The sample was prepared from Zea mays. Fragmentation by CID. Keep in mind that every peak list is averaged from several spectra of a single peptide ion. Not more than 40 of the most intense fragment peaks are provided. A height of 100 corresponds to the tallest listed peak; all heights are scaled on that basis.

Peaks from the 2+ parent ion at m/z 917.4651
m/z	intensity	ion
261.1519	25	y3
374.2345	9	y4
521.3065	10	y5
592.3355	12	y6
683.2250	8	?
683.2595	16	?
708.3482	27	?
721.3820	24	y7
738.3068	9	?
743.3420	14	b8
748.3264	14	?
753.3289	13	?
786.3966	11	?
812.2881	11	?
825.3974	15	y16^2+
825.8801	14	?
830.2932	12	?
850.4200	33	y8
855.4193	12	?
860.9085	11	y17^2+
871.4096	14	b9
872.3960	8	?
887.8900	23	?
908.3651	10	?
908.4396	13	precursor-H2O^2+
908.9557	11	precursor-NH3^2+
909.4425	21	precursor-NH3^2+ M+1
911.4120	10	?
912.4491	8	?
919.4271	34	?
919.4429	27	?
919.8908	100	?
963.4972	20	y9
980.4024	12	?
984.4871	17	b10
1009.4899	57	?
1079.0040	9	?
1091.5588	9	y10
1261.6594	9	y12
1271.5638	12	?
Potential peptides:
1) IAEDSGGLQIEEAFIGGK	99%
Modified residues: none; Monoisotopic mass: 1832.9156 Da